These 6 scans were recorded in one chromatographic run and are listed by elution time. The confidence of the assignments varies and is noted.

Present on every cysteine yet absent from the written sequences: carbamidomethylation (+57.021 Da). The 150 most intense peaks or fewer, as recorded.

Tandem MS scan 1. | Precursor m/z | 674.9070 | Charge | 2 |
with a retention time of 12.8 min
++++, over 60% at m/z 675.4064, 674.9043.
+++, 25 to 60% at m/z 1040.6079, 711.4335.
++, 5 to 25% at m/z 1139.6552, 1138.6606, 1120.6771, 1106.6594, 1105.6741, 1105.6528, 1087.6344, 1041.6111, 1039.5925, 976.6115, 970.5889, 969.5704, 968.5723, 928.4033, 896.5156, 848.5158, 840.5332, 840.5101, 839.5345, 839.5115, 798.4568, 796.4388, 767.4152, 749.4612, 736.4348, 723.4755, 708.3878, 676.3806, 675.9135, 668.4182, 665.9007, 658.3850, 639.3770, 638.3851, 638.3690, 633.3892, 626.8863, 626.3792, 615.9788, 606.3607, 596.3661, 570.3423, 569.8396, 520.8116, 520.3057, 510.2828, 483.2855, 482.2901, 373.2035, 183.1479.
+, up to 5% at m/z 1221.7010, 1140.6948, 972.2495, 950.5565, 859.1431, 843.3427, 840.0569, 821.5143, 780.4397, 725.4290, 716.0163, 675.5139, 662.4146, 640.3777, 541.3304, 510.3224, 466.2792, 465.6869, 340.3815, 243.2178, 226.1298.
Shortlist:
* PLVAEKPLKEPK [99%]
Precursor mass error: -9.7 ppm | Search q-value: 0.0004 | Neutral mass: 1347.799 Da
What each peak is: 675.41: prec++ isotope; 674.90: prec++; 711.43: y6; 675.91: prec++ 2nd isotope; 1138.66: y10; 482.29: a5; 665.90: prec-H2O++; 520.31: y9++; 570.34: y10++ isotope; 569.84: y10++; 1139.66: y10 isotope; 969.57: y8 isotope; 183.15: a2; 1039.59: y9; 626.38: y11++; 520.81: y9++ isotope; 968.57: y8; 839.53: y7; 976.61: b9; 638.39: b6; 1120.68: y10-H2O; 373.20: y3; 1087.63: b10-H2O; 1105.65: b10; 596.37: y5-H2O; 840.53: y7 isotope; 626.89: y11++ isotope; 848.52: b8; 510.28: b5; 483.29: y4-H2O; 950.56: y8-H2O; 821.51: y7-H2O

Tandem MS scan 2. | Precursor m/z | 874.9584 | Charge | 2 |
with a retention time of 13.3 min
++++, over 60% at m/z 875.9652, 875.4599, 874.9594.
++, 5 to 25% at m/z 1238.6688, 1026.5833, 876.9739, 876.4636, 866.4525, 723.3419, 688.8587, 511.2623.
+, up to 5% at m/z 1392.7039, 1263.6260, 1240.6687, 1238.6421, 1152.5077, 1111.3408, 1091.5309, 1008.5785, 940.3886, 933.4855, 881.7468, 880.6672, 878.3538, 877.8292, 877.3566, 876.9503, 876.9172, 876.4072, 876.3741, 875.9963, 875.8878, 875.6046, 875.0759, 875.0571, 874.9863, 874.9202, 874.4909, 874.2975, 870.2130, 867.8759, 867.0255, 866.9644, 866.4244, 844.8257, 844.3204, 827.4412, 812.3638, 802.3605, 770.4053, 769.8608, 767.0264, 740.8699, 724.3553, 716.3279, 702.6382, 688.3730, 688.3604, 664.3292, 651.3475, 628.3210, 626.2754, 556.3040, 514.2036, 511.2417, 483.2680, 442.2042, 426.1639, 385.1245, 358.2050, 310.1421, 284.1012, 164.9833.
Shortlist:
* PLYHPDPLTGTAKPNK [85%]
Precursor mass error: -13.4 ppm | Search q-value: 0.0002 | Neutral mass: 1747.902 Da
What each peak is: 874.96: prec++; 1026.58: y10; 1238.67: y12; 723.34: b6; 511.26: b4; 866.45: prec-NH3++; 933.49: b8; 483.27: a4; 688.37: y13++; 358.21: y3; 1091.53: b10; 1008.58: y10-H2O; 1263.63: b12

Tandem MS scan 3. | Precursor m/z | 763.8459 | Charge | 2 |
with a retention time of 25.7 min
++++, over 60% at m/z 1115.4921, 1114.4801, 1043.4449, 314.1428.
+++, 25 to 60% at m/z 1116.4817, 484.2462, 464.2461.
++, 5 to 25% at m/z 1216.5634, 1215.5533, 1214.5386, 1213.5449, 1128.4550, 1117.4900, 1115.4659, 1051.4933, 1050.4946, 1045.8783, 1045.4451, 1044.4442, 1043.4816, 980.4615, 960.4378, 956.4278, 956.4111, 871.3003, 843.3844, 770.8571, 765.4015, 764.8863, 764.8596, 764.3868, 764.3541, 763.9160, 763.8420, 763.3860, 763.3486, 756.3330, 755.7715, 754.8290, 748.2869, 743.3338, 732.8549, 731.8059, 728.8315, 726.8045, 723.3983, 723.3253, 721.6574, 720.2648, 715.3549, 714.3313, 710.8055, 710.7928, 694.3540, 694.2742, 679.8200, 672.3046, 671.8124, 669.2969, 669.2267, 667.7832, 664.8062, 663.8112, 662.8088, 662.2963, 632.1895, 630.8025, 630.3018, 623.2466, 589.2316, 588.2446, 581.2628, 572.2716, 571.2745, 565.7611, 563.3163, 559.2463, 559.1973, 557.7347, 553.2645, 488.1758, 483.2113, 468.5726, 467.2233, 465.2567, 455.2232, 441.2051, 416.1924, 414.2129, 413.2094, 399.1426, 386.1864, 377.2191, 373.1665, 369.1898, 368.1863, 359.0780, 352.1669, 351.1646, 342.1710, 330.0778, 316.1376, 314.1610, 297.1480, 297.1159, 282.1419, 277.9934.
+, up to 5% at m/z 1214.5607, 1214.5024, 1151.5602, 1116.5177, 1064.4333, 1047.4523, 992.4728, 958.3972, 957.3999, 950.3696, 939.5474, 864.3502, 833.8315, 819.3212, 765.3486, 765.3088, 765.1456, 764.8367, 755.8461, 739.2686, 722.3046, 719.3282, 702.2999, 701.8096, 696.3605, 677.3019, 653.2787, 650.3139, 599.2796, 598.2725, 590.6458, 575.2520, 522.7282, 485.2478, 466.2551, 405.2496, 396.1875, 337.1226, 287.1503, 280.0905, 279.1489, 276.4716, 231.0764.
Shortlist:
* ANQVASDM[Oxidation]MVSVMK [95%]
Precursor mass error: -10.9 ppm | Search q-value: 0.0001 | Neutral mass: 1525.677 Da
What each peak is: 1114.48: y10; 314.14: b3; 1043.44: y9; 1115.49: y10 isotope; 464.25: y4; 484.25: b5; 413.21: b4; 1045.45: y9 2nd isotope; 1213.54: y11; 297.12: b3-NH3; 342.17: NQV internal; 662.30: y12-H2O++; 1044.44: y9 isotope; 763.84: prec++; 563.32: y5; 553.26: b6-H2O; 571.27: b6; 694.35: y6; 377.22: y3; 414.21: b4 isotope; 956.41: y8; 1214.54: y11 isotope; 467.22: b5-NH3; 373.17: VASD internal; 719.33: y13-H2O++; 396.19: b4-NH3; 598.27: y11-H2O++; 485.25: b5 isotope

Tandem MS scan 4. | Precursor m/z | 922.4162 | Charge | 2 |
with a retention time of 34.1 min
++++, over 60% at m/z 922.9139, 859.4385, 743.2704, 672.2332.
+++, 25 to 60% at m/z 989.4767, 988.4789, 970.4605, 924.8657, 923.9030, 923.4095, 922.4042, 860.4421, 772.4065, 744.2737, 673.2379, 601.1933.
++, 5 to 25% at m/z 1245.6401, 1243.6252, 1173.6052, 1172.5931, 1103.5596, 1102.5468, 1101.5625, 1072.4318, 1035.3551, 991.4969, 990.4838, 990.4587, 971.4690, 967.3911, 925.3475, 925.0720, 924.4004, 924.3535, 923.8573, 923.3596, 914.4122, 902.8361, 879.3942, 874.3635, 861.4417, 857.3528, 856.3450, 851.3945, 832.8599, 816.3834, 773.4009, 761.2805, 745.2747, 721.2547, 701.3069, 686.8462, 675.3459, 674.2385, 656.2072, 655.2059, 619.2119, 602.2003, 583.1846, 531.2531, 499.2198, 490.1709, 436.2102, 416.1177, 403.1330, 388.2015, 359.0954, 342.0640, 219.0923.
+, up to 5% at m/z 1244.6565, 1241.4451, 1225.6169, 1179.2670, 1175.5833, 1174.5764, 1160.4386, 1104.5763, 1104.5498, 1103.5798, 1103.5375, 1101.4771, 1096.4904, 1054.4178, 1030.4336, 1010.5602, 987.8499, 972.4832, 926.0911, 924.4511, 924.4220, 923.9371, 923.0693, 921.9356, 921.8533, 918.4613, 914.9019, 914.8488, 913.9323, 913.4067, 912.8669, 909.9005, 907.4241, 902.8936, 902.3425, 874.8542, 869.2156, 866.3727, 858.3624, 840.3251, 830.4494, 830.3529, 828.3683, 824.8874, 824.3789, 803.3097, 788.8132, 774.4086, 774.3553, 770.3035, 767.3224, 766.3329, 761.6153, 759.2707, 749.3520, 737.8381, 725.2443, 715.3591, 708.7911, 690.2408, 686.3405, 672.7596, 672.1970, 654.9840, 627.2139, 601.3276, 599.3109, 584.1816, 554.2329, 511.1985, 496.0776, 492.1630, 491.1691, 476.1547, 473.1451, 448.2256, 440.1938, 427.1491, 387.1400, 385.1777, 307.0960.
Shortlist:
* [Glu->pyro-Glu]-ESCGGQAAIESPNLCLR [75%]
Neutral mass: 1842.818 Da
What each peak is: 672.23: b7; 743.27: b8; 859.44: y7; 988.48: y8; 772.41: y6; 601.19: b6; 744.27: b8 isotope; 989.48: y8 isotope; 860.44: y7 isotope; 673.24: b7 isotope; 970.46: y8-H2O; 1101.56: y9; 674.24: b7 2nd isotope; 655.21: b7-NH3; 1172.59: y10; 403.13: CGGQ internal; 856.35: b9; 857.35: b9 isotope; 359.10: b3; 602.20: b6 isotope; 971.47: y8-H2O isotope; 990.48: y8 2nd isotope; 656.21: b7-NH3 isotope; 416.12: b4; 1173.61: y10 isotope; 675.35: y5; 745.27: b8 2nd isotope; 583.18: b6-H2O; 1243.63: y11; 1072.43: b11; 967.39: b10-H2O; 861.44: y7 2nd isotope; 686.85: y12++ isotope; 686.34: y12++; 1225.62: y11-H2O; 1054.42: b11-H2O; 858.36: b9 2nd isotope; 473.15: b5; 913.41: prec-H2O++; 448.23: y3

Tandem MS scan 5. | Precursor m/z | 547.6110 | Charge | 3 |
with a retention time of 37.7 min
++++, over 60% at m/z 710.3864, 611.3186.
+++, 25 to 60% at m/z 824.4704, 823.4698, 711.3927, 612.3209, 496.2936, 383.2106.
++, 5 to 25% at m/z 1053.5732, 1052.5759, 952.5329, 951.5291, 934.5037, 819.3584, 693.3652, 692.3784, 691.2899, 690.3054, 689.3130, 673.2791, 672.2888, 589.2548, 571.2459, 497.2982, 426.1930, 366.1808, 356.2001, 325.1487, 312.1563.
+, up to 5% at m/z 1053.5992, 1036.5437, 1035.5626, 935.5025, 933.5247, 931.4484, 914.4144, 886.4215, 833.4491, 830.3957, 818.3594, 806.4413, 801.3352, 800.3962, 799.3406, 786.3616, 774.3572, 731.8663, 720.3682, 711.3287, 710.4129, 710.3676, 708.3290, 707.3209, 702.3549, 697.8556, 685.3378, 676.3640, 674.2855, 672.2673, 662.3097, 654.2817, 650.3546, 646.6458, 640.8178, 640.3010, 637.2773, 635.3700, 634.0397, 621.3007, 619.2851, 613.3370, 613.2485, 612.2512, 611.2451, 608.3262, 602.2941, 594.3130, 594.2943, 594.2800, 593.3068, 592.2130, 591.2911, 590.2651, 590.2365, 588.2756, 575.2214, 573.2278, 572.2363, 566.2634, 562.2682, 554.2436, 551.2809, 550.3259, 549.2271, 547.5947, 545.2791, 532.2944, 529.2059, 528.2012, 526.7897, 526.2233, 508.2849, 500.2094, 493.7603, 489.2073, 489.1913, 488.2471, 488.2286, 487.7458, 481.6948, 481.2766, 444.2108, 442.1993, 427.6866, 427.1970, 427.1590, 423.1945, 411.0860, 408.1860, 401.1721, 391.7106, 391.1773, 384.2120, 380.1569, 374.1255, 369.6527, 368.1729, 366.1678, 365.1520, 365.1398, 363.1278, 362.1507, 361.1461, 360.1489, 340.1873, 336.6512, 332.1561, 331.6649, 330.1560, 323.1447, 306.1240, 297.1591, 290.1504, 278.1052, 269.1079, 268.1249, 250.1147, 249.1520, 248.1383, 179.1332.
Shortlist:
* T[Dehydrated]EVNYTQLVDLHAR [55%]
* TE[Dehydrated]VNYTQLVDLHAR [30%]
These differ only in where the modification sits.
Neutral mass: 1639.811 Da
What each peak is (best match): 611.32: y5; 710.39: y6; 823.47: y7; 496.29: y4; 612.32: y5 isotope; 711.39: y6 isotope; 824.47: y7 isotope; 383.21: y3; 934.50: y8-NH3; 951.53: y8; 426.19: b4; 571.25: b5-H2O; 1052.58: y9; 366.18: y3-NH3; 952.53: y8 isotope; 690.31: b6; 672.29: b6-H2O; 589.25: b5; 497.30: y4 isotope; 1053.57: y9 isotope; 673.28: b6-NH3; 693.37: y6-NH3; 692.38: y6-H2O; 593.31: y5-H2O; 384.21: y3 isotope; 427.20: b4 isotope; 914.41: b8-NH3; 662.31: a6; 297.16: y5-H2O++; 818.36: b7; 806.44: y7-NH3; 801.34: b7-NH3; 608.33: y10++; 526.79: y9++; 408.19: b4-H2O; 935.50: y8-NH3 isotope; 933.52: y8-H2O; 674.29: b6-NH3 isotope; 594.29: y5-NH3; 594.31: y5-H2O isotope; 931.45: b8

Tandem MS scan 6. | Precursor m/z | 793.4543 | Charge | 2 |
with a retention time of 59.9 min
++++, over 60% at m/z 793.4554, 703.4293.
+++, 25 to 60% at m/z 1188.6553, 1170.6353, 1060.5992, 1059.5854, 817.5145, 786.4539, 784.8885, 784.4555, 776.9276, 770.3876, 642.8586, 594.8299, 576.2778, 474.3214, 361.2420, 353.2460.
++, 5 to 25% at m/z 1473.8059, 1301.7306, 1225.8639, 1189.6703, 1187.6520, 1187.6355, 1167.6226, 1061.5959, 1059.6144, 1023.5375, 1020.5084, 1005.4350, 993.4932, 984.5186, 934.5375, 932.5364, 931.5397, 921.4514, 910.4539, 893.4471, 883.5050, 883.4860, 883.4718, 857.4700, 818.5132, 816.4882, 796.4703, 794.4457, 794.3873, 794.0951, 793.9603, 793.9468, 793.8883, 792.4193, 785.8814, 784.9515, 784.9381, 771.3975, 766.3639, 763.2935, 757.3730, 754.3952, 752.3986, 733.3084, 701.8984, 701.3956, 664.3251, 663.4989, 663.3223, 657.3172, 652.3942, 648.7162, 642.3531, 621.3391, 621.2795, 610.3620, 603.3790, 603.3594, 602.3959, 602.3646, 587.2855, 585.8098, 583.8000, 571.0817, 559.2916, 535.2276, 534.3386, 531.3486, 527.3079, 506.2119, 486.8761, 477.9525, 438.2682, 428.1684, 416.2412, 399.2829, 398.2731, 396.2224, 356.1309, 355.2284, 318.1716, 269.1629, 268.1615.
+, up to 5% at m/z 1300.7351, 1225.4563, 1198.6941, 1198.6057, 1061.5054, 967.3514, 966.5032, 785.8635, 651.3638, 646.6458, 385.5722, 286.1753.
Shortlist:
* LATIQQN[Deamidated]LTQLTLK [98%]
Precursor mass error: -9.2 ppm | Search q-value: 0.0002 | Neutral mass: 1584.894 Da
What each peak is: 793.46: prec++; 703.43: y6; 1170.64: y10-NH3; 361.24: y3; 784.46: prec-H2O++; 474.32: y4; 770.39: b7; 268.16: b3-H2O; 527.31: b5; 701.90: y12++ isotope; 793.96: prec++ isotope; 931.54: y8; 701.40: y12++; 984.52: b9; 784.95: prec-H2O++ isotope; 642.35: y11-NH3++; 585.81: y10-NH3++; 784.94: prec-NH3++; 883.49: b8; 771.40: b7 isotope; 1187.65: y10; 1059.61: y9; 752.40: b7-H2O; 966.50: b9-H2O; 1300.74: y11; 286.18: b3

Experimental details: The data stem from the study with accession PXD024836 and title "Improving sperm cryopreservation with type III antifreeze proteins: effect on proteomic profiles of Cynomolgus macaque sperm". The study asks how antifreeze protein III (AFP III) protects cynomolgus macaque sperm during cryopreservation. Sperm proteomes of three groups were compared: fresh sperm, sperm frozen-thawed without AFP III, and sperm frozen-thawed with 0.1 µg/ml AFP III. Experimental condition: organism: Macaca fascicularis; material: sperm. Cleavage enzyme: trypsin. Instrument used: timsTOF Pro.